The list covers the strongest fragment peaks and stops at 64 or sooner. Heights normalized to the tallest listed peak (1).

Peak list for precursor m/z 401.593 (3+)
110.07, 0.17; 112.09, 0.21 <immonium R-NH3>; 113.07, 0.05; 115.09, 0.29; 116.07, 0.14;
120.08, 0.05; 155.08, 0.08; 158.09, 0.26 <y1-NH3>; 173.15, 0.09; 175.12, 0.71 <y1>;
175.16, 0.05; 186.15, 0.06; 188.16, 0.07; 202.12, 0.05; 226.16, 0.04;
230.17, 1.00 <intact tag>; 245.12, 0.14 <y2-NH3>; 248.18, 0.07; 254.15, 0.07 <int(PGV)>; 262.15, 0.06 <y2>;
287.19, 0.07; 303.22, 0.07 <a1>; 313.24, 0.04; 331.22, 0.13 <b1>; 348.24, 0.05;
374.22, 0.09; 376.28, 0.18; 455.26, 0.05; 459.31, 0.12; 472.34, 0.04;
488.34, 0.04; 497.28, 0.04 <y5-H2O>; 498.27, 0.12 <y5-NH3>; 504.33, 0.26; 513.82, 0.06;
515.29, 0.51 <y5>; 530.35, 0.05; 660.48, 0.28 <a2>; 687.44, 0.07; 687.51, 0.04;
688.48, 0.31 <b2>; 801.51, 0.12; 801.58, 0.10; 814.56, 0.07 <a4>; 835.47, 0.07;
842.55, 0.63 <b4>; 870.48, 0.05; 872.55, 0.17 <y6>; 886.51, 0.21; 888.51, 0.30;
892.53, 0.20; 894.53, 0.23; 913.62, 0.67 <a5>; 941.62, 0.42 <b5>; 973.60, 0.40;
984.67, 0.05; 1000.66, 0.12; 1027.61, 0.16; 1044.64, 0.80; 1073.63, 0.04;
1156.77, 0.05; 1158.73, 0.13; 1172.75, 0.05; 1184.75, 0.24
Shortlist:
- [TMT6plex]-TK[TMT6plex]PGVSR - 0.98
Modifications: a TMT 6/10/11-plex tag on the N-terminus and a TMT 6/10/11-plex tag on K2
Calculated mass: 1201.7549 Da
Explained intensity: 51%
Backbone bonds with an ion: 5 of 6
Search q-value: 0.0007
From protein: Phosphate acetyltransferase (pta, P65862)
Location: 142-148
Species: Staphylococcus aureus
Neutral mass: 1201.757 Da

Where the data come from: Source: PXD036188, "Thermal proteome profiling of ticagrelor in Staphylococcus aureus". The biological material was derived from Staphylococcus aureus. Peptides were generated by digestion with trypsin. Run on Q Exactive.